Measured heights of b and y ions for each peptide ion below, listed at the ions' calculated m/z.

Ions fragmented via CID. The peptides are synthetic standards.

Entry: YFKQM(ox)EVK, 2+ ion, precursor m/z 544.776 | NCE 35
(246.181, 4390) [y2]
(284.150, 732) [b4²⁺]
(311.139, 1708) [b2]
(357.668, 732) [b5²⁺]
(389.710, 5854) [y6²⁺]
(422.189, 244) [b6²⁺]
(439.234, 732) [b3]
(463.244, 3901) [y7²⁺]
(471.723, 488) [b7²⁺]
(522.259, 1708) [y4]
(567.293, 975) [b4]
(650.318, 5122) [y5]
(714.328, 1219) [b5]
(778.413, 10000) [y6]
(843.371, 5122) [b6]
(925.481, 975) [y7]
(942.439, 2927) [b7]

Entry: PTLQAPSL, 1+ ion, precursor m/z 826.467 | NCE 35
(312.192, 100) [b3]
(316.187, 1000) [y3]
(387.224, 500) [y4]
(440.250, 1600) [b4]
(511.287, 10000) [b5]
(515.282, 400) [y5]
(608.340, 600) [b6]
(628.366, 500) [y6]
(695.372, 900) [b7]

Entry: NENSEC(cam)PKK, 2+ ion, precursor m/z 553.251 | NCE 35
(244.093, 2559) [b2]
(275.208, 465) [y2]
(331.171, 465) [y5²⁺]
(358.136, 930) [b3]
(372.261, 2559) [y3]
(374.687, 465) [y6²⁺]
(431.708, 3022) [y7²⁺]
(445.168, 698) [b4]
(480.198, 698) [b8²⁺]
(496.229, 3721) [y8²⁺]
(532.291, 8838) [y4]
(574.210, 698) [b5]
(661.334, 1860) [y5]
(734.241, 1628) [b6]
(748.366, 3953) [y6]
(831.294, 233) [b7]
(862.409, 10000) [y7]
(959.389, 1628) [b8]

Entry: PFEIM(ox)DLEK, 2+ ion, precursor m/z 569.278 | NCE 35
(245.128, 3301) [b2]
(276.155, 400) [y2]
(374.171, 2600) [b3]
(389.239, 2000) [y3]
(487.255, 1200) [b4]
(504.266, 1100) [y4]
(520.752, 900) [y8²⁺]
(634.291, 500) [b5]
(651.302, 2400) [y5]
(749.317, 2000) [b6]
(764.386, 4399) [y6]
(862.401, 500) [b7]
(893.428, 10000) [y7]
(991.444, 1000) [b8]
(1040.497, 3201) [y8]

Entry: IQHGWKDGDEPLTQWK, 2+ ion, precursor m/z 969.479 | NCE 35
(333.192, 700) [y2]
(379.209, 700) [b3]
(436.230, 400) [b4]
(461.251, 300) [y3]
(562.298, 1100) [y4]
(594.780, 400) [y10²⁺]
(622.310, 1400) [b5]
(658.828, 100) [y11²⁺]
(675.382, 300) [y5]
(688.833, 100) [b12²⁺]
(739.357, 200) [b13²⁺]
(750.405, 900) [b6]
(751.867, 600) [y12²⁺]
(772.435, 4199) [y6]
(780.378, 700) [y13²⁺]
(803.386, 1200) [b14²⁺]
(848.908, 10000) [y14²⁺]
(865.432, 1700) [b7]
(896.426, 2300) [b15²⁺]
(901.478, 3999) [y7]
(912.937, 200) [y15²⁺]
(922.453, 200) [b8]
(1016.505, 300) [y8]
(1037.480, 3999) [b9]
(1073.526, 3501) [y9]
(1166.522, 3101) [b10]
(1188.553, 2500) [y10]
(1263.575, 100) [b11]
(1316.648, 1600) [y11]
(1376.659, 1000) [b12]
(1477.707, 600) [b13]
(1502.727, 700) [y12]
(1559.749, 1500) [y13]
(1605.766, 900) [b14]
(1696.808, 300) [y14]

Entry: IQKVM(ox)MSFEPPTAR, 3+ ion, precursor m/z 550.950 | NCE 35
(175.119, 200) [y1]
(222.632, 400) [y4²⁺]
(235.160, 300) [b4²⁺]
(242.150, 700) [b2]
(271.158, 3601) [y5²⁺]
(347.204, 400) [y3]
(370.245, 200) [b3]
(374.198, 200) [b6²⁺]
(409.214, 300) [y7²⁺]
(417.714, 200) [b7²⁺]
(444.257, 1700) [y4]
(452.730, 100) [y8²⁺]
(469.313, 400) [b4]
(491.248, 1000) [b8²⁺]
(518.250, 400) [y9²⁺]
(541.309, 10000) [y5]
(591.768, 100) [y10²⁺]
(604.296, 500) [b10²⁺]
(641.302, 200) [y11²⁺]
(652.823, 400) [b11²⁺]
(670.352, 2600) [y6]
(705.349, 2900) [y12²⁺]
(747.389, 300) [b6]
(769.379, 1000) [y13²⁺]
(817.420, 300) [y7]
(834.421, 300) [b7]
(904.452, 300) [y8]
(981.490, 300) [b8]
(1110.532, 1200) [b9]

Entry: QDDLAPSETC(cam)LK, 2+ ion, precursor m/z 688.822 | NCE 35
(244.093, 100) [b2]
(359.120, 400) [b3]
(417.705, 100) [y7²⁺]
(472.204, 500) [b4]
(521.275, 400) [y4]
(543.241, 2100) [b5]
(737.350, 100) [y6]
(834.403, 10000) [y7]
(856.368, 100) [b8]
(905.440, 2300) [y8]
(1018.524, 400) [y9]
(1133.551, 500) [y10]
(1230.531, 100) [b11]

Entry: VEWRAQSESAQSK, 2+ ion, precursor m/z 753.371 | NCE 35
(234.145, 300) [y2]
(362.203, 200) [y3]
(433.241, 200) [y4]
(520.273, 900) [y5]
(537.254, 100) [b9²⁺]
(571.299, 500) [b4]
(572.773, 200) [b10²⁺]
(639.315, 10000) [y11²⁺]
(642.336, 200) [b5]
(649.315, 200) [y6]
(680.318, 200) [b12²⁺]
(703.837, 200) [y12²⁺]
(736.347, 600) [y7]
(770.394, 900) [b6]
(857.426, 400) [b7]
(864.406, 100) [y8]
(935.443, 600) [y9]
(986.469, 1700) [b8]
(1073.501, 500) [b9]
(1091.544, 100) [y10]
(1144.538, 1200) [b10]
(1272.597, 1801) [b11]
(1277.623, 100) [y11]
(1359.629, 500) [b12]

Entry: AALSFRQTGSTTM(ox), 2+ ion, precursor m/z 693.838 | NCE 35
(256.166, 323) [b3]
(267.101, 3708) [y2]
(343.198, 645) [b4]
(368.149, 2581) [y3]
(455.181, 1774) [y4]
(490.266, 645) [b5]
(510.267, 484) [b10²⁺]
(512.202, 5645) [y5]
(522.743, 484) [y9²⁺]
(560.791, 968) [b11²⁺]
(566.259, 2581) [y10²⁺]
(611.315, 1936) [b12²⁺]
(613.250, 4517) [y6]
(622.801, 7256) [y11²⁺]
(646.367, 3708) [b6]
(658.319, 1451) [y12²⁺]
(741.308, 2258) [y7]
(774.426, 4839) [b7]
(875.473, 10000) [b8]
(897.409, 3708) [y8]
(932.495, 7744) [b9]
(1019.527, 6934) [b10]
(1044.478, 2258) [y9]
(1120.575, 7095) [b11]
(1131.510, 2903) [y10]
(1221.622, 7583) [b12]

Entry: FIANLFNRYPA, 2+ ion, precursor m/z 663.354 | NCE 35
(187.108, 400) [y2]
(261.160, 500) [b2]
(332.197, 300) [b3]
(350.171, 700) [y3]
(446.240, 400) [b4]
(488.772, 700) [b8²⁺]
(506.272, 800) [y4]
(533.277, 700) [y9²⁺]
(559.324, 1100) [b5]
(570.303, 2100) [b9²⁺]
(618.830, 1200) [b10²⁺]
(620.315, 1500) [y5]
(706.392, 300) [b6]
(767.383, 3501) [y6]
(820.435, 200) [b7]
(880.468, 700) [y7]
(976.536, 1500) [b8]
(994.510, 800) [y8]
(1065.548, 1400) [y9]
(1139.600, 10000) [b9]

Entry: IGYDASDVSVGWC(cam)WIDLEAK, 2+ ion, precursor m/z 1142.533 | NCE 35
(449.203, 300) [b4]
(460.277, 500) [y4]
(520.240, 200) [b5]
(575.304, 1200) [y5]
(607.272, 300) [b6]
(688.388, 1100) [y6]
(688.837, 400) [y11²⁺]
(722.299, 600) [b7]
(732.353, 300) [y12²⁺]
(821.368, 1500) [b8]
(874.467, 1100) [y7]
(908.400, 400) [b9]
(918.435, 200) [y16²⁺]
(975.949, 100) [y17²⁺]
(1007.468, 1200) [b10]
(1034.498, 2700) [y8]
(1057.480, 400) [y18²⁺]
(1064.490, 500) [b11]
(1085.991, 500) [y19²⁺]
(1220.577, 1700) [y9]
(1250.569, 600) [b12]
(1277.598, 10000) [y10]
(1376.667, 2500) [y11]
(1410.599, 400) [b13]
(1463.699, 6299) [y12]
(1562.767, 1100) [y13]
(1596.679, 300) [b14]
(1677.794, 600) [y14]
(1709.763, 400) [b15]
(1764.826, 600) [y15]
(1824.790, 200) [b16]
(1835.863, 400) [y16]
(1937.874, 200) [b17]